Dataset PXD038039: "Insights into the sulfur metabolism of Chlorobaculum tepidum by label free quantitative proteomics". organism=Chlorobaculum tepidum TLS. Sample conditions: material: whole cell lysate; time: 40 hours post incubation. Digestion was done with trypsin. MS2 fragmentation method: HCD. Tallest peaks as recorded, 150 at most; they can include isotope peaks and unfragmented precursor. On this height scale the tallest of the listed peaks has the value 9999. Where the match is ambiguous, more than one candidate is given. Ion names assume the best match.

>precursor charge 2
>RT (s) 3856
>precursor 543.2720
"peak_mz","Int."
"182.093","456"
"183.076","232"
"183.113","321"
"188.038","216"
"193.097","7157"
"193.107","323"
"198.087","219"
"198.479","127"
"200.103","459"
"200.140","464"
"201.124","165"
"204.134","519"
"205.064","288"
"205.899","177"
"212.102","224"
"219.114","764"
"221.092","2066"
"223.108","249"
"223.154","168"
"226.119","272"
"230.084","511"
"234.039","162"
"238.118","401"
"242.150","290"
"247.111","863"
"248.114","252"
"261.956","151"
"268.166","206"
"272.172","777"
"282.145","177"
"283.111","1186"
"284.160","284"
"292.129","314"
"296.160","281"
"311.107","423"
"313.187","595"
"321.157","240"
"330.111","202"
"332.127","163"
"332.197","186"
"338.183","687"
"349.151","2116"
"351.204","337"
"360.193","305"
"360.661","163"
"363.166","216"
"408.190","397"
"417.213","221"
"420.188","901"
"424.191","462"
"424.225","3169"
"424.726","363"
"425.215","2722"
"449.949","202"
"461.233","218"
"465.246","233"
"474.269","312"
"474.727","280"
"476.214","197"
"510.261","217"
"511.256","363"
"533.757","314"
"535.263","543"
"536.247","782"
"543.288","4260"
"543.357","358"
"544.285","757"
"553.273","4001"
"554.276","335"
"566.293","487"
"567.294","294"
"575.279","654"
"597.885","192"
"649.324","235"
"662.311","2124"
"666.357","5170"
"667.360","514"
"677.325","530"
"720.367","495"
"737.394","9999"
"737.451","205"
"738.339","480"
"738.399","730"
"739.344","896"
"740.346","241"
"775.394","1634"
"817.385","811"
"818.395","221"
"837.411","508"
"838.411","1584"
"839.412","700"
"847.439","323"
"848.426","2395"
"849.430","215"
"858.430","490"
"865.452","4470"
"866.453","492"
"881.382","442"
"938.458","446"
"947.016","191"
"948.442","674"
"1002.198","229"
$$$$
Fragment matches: 338.183 = y2 +YR | 425.215 = y3 +S | 553.273 = y4 +Q | 666.357 = y5 +L | 737.394 = y6 +A | 865.452 = y7 +Q | 221.092 = b2 +GY | 349.151 = b3 +Q | 420.188 = b4 +A | 408.190 = y3-NH3 | 535.263 = y4-H2O | 536.247 = y4-NH3 | 649.324 = y5-NH3 | 720.367 = y6-NH3 | 360.193 = y6-H2O^2 | 847.439 = y7-H2O | 848.426 = y7-NH3 | 424.225 = y7-H2O^2 | 332.127 = b3-NH3 | 193.097 = a2 | 321.157 = a3 | 200.103 = int(QA) | 242.150 = int(LQ) | 292.129 = int(YQ) | 313.187 = int(QAL) | 363.166 = int(YQA) | 424.726 = y7-H2O^2 M+1 | 554.276 = y4 M+1 | 667.360 = y5 M+1 | 738.399 = y6 M+1 | 849.430 = y7-NH3 M+1 | 866.453 = y7 M+1
Peptide call: GYQALQSYR (prob. 99%)
Modified residues: none
Theoretical neutral mass: 1084.5302 Da
Share of listed intensity explained: 61%
Source protein: Serine acetyltransferase (cysE, Q8KCI5)
Protein positions: 104-112
Measured neutral mass: 1084.529 Da
Probable co-eluting peptide: VM[+15.9949]VGDTGGFGK (2+, m/z 542.26): 204.134 = y2 | 247.111 = b2 | 351.204 = y3 | 465.246 = y5 | 566.293 = y6 | 738.339 = y8 | 837.411 = y9